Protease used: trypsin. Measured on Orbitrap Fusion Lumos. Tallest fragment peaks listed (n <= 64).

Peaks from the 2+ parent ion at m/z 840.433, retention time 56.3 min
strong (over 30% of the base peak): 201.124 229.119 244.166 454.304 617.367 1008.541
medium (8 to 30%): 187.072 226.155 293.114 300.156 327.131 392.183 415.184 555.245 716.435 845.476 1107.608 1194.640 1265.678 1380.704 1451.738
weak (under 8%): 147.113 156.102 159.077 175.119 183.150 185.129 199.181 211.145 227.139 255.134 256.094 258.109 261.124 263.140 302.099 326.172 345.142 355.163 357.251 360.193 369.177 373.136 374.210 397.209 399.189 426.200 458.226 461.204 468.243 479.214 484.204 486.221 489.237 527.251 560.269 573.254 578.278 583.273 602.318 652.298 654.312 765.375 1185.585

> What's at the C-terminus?
That is lysine (K).

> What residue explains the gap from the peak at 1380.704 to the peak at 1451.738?
The match is alanine (A): gap 71.034, residue mass 71.037.

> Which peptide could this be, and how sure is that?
{"DIADASVYEVYPLPK": "very strong"}

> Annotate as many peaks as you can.
y1 147.113
int. AS 159.077
int. PL-CO 183.150
int. IA 185.129
int. AD 187.072
a2 201.124
int. PL 211.145
y2-H2O 226.155
y2-NH3 227.139
b2 229.119
y2 244.166
int. ADA 258.109
int. YP 261.124
int. VY 263.140
int. YE 293.114
b3 300.156
int. ADAS 345.142
y3 357.251
int. VYP 360.193
int. YPL 374.210
int. VYE 392.183
b4 415.184
y4 454.304
a5 458.226
int. SVYE 479.214
b5 486.221
int. EVYP 489.237
b6-H2O 555.245
b6 573.254
y5 617.367
b7-H2O 654.312
y6 716.435
y7 845.476
y8 1008.541
y9 1107.608
y10 1194.640
y11 1265.678
y12 1380.704
y13 1451.738